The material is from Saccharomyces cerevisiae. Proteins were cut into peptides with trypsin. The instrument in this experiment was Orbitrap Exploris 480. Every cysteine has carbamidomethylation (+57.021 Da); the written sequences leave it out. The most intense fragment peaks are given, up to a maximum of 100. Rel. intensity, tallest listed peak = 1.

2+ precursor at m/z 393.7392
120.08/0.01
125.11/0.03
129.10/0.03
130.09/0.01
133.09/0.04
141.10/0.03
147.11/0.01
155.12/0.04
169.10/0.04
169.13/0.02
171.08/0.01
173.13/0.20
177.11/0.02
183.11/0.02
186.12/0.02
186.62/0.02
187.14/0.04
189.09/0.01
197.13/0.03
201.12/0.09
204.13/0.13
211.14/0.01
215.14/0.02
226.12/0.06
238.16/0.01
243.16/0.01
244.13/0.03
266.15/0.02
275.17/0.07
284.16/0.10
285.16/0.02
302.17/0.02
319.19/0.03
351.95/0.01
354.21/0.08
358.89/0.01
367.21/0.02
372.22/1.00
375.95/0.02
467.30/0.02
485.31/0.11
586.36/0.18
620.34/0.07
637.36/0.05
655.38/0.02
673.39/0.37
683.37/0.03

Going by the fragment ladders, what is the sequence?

Charge 2+ and m/z 393.7392 put the neutral mass of the precursor at 785.464 Da.

y ladder from the C-terminus, baseline water + proton = 19.018:
y1 147.11: +128.09 = K
y2 204.13: +57.02 = G
y3 275.17: +71.04 = A
y4 372.22: +97.05 = P
y5 485.31: +113.09 = L/I
y6 586.36: +101.05 = T
y7 673.39: +87.03 = S
From the last y ion to the whole peptide (MH+): 113.08 = L/I

b ladder as read from the N-terminus, with a proton (1.007) as the base:
b2 201.12: +200.11 = a gap consistent with L/I + S, or T + V
b3 302.17: +101.05 = T

The matching peptide is LSTLPAGK; 785.465 Da is its calculated mass. The ladders do not distinguish L from I.

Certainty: 99%
Annotation:
129.10  y1-H2O+
130.09  y1-NH3+
141.10  internal PA-CO
147.11  y1+
169.10  internal PA
171.08  internal ST-H2O
173.13  a2+
183.11  b2-H2O+
186.12  y2-H2O+
186.62  y4++
187.14  internal TL-CO
189.09  internal ST
197.13  internal TL-H2O
201.12  b2+
204.13  y2+
211.14  internal LP
215.14  internal TL
226.12  internal PAG
243.16  y5++
275.17  y3+
284.16  b3-H2O+
302.17  b3+
354.21  y4-H2O+
372.22  y4+
485.31  y5+
586.36  y6+
655.38  y7-H2O+
673.39  y7+